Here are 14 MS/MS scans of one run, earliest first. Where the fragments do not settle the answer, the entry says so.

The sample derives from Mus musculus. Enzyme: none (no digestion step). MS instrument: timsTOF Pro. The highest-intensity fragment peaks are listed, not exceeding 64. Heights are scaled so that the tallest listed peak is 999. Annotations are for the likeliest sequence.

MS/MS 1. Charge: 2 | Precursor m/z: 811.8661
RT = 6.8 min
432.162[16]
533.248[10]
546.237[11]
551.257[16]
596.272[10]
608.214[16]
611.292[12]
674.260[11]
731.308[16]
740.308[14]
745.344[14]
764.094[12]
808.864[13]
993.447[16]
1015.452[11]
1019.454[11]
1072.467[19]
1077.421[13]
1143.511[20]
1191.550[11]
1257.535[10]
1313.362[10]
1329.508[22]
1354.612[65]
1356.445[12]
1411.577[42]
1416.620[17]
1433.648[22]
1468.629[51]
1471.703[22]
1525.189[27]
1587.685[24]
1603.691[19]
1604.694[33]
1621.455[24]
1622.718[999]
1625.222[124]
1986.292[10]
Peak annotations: b8-H2O = 533.25 | b8 = 551.26 | y10 = 731.31 | b21++ = 745.34 | y13 = 1015.45 | y14 = 1072.47 | y15 = 1143.51 | b17 = 1191.55 | y17 = 1257.54 | y18 = 1354.61 | y20 = 1468.63 | b21-H2O = 1471.70 | parent = 1622.72
Interpretation: GPGGPGGAGGARGGAGGGPSGD
How sure: 0.90
Error: -1.0 ppm
Matched intensity: 70%
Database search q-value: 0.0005
Organism: Mus musculus
Measured neutral mass: 1621.718 Da
Stretches of unproven order: G1-P2, G10-R12, G13-G17, G18-G21

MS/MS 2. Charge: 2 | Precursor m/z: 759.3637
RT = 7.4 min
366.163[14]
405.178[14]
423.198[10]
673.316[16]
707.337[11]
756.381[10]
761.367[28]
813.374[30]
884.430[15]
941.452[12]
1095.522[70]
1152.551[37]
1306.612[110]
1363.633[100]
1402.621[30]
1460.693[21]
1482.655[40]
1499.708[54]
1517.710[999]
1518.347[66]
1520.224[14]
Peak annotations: b6 = 423.20 | b19++ = 673.32 | y10 = 756.38 | y12 = 884.43 | y13 = 941.45 | y15 = 1095.52 | y16 = 1152.55 | y18 = 1306.61 | y19 = 1363.63 | y20 = 1460.69 | parent = 1517.71
Interpretation: GPGPGGPGGAGGARGGAGGGP
How sure: 0.90
Error: -0.2 ppm
Matched intensity: 82%
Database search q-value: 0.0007
Organism: Mus musculus
Measured neutral mass: 1516.713 Da
Stretches of unproven order: P4-G5, P7-G8, A10-G11, G12-G19, G20-P21

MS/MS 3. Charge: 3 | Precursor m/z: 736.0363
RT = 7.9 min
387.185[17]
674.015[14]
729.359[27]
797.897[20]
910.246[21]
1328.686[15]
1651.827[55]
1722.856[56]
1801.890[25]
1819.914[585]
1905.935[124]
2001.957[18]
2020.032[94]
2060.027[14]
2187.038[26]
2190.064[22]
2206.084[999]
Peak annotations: b4 = 387.19 | y20+++ = 674.02 | y15++ = 797.90 | y13 = 1328.69 | y16 = 1651.83 | y17 = 1722.86 | y18-H2O = 1801.89 | y18 = 1819.91 | y20 = 2020.03 | b20 = 2060.03 | parent = 2206.08
Interpretation: ADLSPAGHEEAKRGGQALRDAG
How sure: 0.90
Error: -0.7 ppm
Matched intensity: 89%
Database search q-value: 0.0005
Organism: Mus musculus
Measured neutral mass: 2205.087 Da
Stretches of unproven order: A1-D2, L3-S4, H8-E9, E10-D20, A21-G22

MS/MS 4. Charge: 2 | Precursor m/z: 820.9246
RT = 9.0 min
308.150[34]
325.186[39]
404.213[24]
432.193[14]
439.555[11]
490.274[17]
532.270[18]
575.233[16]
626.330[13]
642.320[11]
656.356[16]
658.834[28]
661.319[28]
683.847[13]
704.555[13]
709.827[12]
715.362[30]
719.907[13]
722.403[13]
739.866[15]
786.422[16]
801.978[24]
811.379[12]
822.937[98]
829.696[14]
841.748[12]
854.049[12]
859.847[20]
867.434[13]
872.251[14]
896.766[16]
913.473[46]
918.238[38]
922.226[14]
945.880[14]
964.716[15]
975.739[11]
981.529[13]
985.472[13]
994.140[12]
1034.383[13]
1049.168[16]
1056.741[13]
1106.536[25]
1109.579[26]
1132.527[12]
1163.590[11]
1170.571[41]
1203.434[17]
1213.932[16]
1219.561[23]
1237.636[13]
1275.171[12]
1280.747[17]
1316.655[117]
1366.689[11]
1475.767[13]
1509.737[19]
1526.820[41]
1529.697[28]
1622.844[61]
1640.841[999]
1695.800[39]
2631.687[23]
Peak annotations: b3 = 325.19 | y3 = 404.21 | y4 = 532.27 | y11++ = 658.83 | y5 = 661.32 | b12++ = 683.85 | b10 = 1109.58 | b11 = 1237.64 | y11 = 1316.66 | b12 = 1366.69 | y13 = 1526.82 | parent = 1640.84
Interpretation: NPLPSKETIEQEKQ
How sure: 0.90
Error: -4.3 ppm
Matched intensity: 56%
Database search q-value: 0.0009
Organism: Mus musculus
Measured neutral mass: 1639.835 Da
Stretches of unproven order: P2-L3, P4-I9, K13-Q14

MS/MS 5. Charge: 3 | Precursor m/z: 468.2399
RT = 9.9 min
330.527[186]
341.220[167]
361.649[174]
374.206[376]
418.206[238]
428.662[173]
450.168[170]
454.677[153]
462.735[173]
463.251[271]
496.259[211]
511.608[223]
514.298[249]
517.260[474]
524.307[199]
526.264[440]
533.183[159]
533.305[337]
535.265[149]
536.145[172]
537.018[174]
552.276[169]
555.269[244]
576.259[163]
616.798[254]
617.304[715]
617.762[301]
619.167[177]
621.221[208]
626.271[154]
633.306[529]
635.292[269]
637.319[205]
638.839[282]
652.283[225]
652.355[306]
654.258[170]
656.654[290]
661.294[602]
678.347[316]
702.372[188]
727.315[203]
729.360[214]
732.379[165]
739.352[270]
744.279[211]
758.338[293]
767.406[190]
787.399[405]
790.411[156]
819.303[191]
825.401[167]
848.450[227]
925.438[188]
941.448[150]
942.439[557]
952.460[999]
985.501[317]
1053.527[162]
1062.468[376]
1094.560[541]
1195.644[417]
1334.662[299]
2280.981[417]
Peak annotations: y3 = 418.21 | y9-H2O++ = 526.26 | b5 = 533.31 | y9++ = 535.27 | y4 = 555.27 | y10++ = 616.80 | y5-H2O = 652.28 | b8 = 848.45 | y8 = 941.45 | b9 = 985.50
Interpretation: AVYKALSDHHVY
How sure: 0.90
Error: -4.4 ppm
Matched intensity: 15%
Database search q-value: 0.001
Measured neutral mass: 1401.698 Da
Stretches of unproven order: A1-V2, L6-D8, H10-Y12

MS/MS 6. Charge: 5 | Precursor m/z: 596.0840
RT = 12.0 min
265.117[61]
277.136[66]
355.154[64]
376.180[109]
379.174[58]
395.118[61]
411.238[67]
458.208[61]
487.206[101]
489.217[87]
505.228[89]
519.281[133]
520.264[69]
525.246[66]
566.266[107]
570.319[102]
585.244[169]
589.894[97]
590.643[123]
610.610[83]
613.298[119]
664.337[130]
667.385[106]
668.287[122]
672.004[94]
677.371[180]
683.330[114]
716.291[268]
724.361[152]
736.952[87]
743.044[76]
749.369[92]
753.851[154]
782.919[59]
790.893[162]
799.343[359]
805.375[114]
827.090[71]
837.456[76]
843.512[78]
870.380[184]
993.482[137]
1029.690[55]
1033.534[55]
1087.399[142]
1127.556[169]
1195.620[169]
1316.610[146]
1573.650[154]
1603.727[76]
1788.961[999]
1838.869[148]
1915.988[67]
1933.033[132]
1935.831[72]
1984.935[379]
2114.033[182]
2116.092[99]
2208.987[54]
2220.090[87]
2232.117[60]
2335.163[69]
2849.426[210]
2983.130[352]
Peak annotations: y3 = 376.18 | y4-H2O = 487.21 | y4 = 505.23 | y15+++ = 613.30 | y5 = 668.29 | y11++ = 683.33 | y13++ = 790.89 | y6 = 799.34 | y7 = 870.38 | y16 = 1984.94 | y17 = 2114.03
Interpretation: IYTWGNQEFEQSKRKNPAMYENDK
How sure: 0.90
Error: -1.2 ppm
Matched intensity: 22%
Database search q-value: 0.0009
Organism: Mus musculus
Measured neutral mass: 2975.384 Da
Stretches of unproven order: I1-Q7, E10-Q11, S12-K13, R14-P17, N22-K24

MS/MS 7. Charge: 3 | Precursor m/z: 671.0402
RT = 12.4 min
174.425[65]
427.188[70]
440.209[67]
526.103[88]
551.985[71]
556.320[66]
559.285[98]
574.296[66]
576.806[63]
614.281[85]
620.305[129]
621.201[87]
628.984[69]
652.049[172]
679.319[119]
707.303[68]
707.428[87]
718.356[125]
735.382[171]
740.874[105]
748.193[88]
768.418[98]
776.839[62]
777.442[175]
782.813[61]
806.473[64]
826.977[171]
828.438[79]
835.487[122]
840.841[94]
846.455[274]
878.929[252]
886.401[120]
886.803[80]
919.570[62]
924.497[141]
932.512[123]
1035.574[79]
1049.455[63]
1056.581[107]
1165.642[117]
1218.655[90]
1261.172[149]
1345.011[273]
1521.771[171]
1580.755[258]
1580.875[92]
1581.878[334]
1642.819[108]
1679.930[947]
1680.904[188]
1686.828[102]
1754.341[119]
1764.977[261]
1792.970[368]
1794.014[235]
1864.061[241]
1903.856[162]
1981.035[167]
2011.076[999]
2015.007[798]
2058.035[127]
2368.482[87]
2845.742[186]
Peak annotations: b7 = 718.36 | b8-H2O = 828.44 | b8 = 846.46 | b10 = 1056.58 | y11 = 1165.64 | b15 = 1580.88 | b16 = 1679.93 | b18 = 1864.06
Interpretation: RVFNGSGKPIDRGPVVLAE
How sure: 0.90
Error: -1.1 ppm
Matched intensity: 18%
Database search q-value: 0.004
Organism: Mus musculus
Measured neutral mass: 2010.099 Da
Stretches of unproven order: R1-G7, P9-I10, D11-V15, L17-A18

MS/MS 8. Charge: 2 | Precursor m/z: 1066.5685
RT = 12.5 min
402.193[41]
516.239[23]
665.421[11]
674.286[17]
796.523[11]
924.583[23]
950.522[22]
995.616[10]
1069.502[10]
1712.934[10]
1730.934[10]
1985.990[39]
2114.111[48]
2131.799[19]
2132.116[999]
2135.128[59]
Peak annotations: y4 = 402.19 | y5 = 516.24 | b7 = 796.52 | b8 = 924.58 | b9 = 995.62 | b16-H2O = 1712.93 | b16 = 1730.93 | parent = 2132.12
Interpretation: LKVDKVIQAQTAYSANPASQ
How sure: 0.90
Error: -2.3 ppm
Matched intensity: 83%
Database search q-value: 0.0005
Organism: Mus musculus
Measured neutral mass: 2131.122 Da
Stretches of unproven order: L1-I7, Q10-A15, P17-Q20

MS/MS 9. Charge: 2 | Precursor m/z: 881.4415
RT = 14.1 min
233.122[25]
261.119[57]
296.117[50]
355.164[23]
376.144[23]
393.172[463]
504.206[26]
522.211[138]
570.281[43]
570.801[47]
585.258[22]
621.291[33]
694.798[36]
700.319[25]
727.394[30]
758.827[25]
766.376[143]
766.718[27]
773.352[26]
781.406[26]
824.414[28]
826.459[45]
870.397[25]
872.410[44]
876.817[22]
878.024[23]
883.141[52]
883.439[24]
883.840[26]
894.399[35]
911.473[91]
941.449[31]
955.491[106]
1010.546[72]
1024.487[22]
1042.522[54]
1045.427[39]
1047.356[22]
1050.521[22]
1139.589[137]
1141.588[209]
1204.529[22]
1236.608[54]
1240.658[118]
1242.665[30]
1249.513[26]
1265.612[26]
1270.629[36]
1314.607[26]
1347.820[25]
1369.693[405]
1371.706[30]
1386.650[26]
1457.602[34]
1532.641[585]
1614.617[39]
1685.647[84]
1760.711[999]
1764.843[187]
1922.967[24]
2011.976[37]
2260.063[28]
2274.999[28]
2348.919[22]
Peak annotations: y3-NH3 = 376.14 | y3 = 393.17 | y4-H2O = 504.21 | y4 = 522.21 | y5 = 621.29 | y14++ = 766.38 | b8 = 826.46 | b10 = 1042.52 | b11 = 1141.59 | b12 = 1240.66 | b13 = 1369.69
Interpretation: VMPSPKVSDTVVEPYN
How sure: 0.90
Error: +1.7 ppm
Matched intensity: 31%
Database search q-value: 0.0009
Measured neutral mass: 1760.868 Da
Stretches of unproven order: V1-M2, P3-S8, D9-T10, P14-N16

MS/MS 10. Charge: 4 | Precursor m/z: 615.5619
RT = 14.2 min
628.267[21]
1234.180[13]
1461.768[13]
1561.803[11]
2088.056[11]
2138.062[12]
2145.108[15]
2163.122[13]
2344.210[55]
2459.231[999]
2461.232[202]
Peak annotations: b5 = 628.27 | b12-NH3 = 1461.77 | b18-H2O = 2145.11 | b18 = 2163.12 | parent = 2459.23
Interpretation: [+42.0106]-GDREQLLQRARLAEQAERYD
How sure: 0.60
Measured neutral mass: 2458.218 Da

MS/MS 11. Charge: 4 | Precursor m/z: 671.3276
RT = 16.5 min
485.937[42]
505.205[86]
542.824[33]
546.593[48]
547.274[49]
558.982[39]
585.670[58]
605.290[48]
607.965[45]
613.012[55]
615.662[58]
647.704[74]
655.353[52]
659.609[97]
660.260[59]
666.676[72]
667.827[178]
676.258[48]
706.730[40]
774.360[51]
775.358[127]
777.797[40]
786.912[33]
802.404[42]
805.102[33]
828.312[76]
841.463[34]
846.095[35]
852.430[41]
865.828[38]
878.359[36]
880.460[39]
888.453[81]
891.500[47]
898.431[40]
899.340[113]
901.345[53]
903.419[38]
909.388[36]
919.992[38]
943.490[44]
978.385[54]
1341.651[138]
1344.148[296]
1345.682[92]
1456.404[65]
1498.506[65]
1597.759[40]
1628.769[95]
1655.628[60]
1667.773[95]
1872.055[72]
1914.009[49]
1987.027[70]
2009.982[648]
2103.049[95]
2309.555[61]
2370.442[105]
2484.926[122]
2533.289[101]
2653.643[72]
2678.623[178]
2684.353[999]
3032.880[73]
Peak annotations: b12+++ = 485.94 | y8-H2O++ = 505.21 | b6 = 774.36 | y6 = 828.31 | y15++ = 898.43 | y7 = 899.34 | y14 = 1667.77 | b21 = 2533.29
Interpretation: [+42.0106]-MEKTELIQKAKLAEQAERYDDM
How sure: 0.90
Error: -8.5 ppm
Matched intensity: 10%
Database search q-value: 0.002
Organism: Mus musculus
Measured neutral mass: 2681.281 Da
Stretches of unproven order: M1-L6, K9-L12, A13-Q15, E17-D21

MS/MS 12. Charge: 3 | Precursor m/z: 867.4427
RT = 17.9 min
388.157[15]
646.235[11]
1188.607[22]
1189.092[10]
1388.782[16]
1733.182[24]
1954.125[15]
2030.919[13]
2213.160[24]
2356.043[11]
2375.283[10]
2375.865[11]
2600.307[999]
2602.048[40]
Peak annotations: b3 = 388.16 | b5 = 646.24 | y20++ = 1188.61 | y11 = 1388.78 | y19 = 2213.16 | parent = 2600.31
Interpretation: SHYEEGPGKNLPFSVENKWRLL
How sure: 0.60
Measured neutral mass: 2599.306 Da

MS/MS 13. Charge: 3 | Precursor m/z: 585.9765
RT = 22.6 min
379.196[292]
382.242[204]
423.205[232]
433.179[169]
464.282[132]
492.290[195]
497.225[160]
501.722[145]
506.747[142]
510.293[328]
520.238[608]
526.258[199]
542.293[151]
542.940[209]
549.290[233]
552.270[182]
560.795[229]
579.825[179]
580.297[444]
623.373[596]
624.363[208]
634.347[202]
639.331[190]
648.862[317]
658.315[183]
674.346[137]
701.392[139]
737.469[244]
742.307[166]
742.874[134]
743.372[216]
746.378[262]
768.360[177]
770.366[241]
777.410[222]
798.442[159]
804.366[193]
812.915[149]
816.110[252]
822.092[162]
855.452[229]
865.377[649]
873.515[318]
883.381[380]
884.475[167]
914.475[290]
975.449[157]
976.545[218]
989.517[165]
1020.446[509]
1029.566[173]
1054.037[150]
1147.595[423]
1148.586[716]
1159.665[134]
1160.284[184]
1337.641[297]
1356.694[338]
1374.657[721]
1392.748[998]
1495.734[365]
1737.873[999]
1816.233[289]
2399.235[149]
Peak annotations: y3 = 382.24 | b9-H2O++ = 501.72 | y4 = 510.29 | y10++ = 579.83 | parent-NH3+++ = 580.30 | y5 = 623.37 | b7 = 768.36 | b14++ = 812.92 | b8-H2O = 865.38 | y7 = 873.52 | b8 = 883.38 | b9 = 1020.45 | b12 = 1374.66 | y12 = 1392.75
Interpretation: ESFPHAVDHILQHLL
How sure: 0.99
Error: -1.6 ppm
Matched intensity: 32%
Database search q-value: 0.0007
Organism: Mus musculus
Measured neutral mass: 1754.908 Da
Stretches of unproven order: E1-F3, P4-H5, A6-V7, H13-L14

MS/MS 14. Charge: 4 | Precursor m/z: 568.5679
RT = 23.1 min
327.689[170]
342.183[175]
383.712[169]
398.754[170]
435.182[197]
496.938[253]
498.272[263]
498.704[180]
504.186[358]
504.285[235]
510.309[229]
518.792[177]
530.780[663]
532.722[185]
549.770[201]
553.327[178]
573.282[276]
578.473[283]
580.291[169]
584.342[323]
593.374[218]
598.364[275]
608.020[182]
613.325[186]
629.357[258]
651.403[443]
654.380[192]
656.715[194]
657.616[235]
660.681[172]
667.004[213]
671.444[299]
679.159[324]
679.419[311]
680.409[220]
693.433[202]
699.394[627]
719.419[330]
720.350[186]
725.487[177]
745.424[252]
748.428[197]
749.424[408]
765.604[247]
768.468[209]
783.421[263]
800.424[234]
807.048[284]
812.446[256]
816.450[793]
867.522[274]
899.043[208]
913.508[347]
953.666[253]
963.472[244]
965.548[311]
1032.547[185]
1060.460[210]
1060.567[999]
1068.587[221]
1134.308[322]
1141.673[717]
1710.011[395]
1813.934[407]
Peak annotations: y8++ = 530.78 | b5 = 584.34 | b16+++ = 608.02 | b6-H2O = 679.42 | b6-NH3 = 680.41 | b7 = 768.47 | y6 = 816.45 | b8 = 867.52 | y8 = 1060.57
Interpretation: ADLRKLAVNMVPFPRLHFF
How sure: 0.90
Error: -3.8 ppm
Matched intensity: 22%
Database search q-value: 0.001
Measured neutral mass: 2270.242 Da
Stretches of unproven order: A1-K5, L6-A7, N9-V11, P12-F13, P14-L16, H17-F19